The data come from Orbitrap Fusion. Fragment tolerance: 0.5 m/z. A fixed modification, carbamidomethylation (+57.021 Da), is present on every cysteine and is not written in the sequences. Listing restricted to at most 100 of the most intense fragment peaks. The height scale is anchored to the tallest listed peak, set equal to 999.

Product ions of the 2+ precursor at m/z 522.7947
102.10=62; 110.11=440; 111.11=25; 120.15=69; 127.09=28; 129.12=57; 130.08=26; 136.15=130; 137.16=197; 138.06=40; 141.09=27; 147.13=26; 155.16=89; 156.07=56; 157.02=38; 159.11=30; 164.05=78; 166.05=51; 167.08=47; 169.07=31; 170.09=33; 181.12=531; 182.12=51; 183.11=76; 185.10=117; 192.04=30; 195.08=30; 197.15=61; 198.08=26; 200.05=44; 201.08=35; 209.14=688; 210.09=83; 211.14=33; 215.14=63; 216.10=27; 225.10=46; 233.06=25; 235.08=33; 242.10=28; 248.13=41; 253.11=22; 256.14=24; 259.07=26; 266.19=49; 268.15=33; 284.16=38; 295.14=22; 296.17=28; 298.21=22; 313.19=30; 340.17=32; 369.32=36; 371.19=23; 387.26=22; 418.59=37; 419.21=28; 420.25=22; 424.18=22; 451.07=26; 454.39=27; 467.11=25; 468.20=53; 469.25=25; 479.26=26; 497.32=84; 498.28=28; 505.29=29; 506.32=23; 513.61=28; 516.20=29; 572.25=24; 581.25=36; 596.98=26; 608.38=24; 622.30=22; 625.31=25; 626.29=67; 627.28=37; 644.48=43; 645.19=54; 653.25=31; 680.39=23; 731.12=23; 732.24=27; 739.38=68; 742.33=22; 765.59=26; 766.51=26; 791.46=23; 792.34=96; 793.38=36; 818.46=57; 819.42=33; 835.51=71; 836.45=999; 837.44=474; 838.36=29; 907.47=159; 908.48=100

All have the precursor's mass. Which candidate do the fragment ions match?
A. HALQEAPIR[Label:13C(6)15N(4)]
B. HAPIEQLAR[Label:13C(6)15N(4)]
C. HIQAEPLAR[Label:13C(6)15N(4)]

Answer: B, HAPIEQLAR[Label:13C(6)15N(4)].

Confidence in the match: 99%
Ions assigned:
| m/z | ion |
|---|---|
| 181.12 | a2 |
| 185.10 | y1 |
| 209.14 | b2 |
| 256.14 | y2 |
| 419.21 | b4 |
| 497.32 | y4 |
| 498.28 | y4 13C |
| 626.29 | y5 |
| 739.38 | y6 |
| 818.46 | y7-H2O |
| 836.45 | y7 |
| 837.44 | y7 13C |
| 907.47 | y8 |
| 908.48 | y8 13C |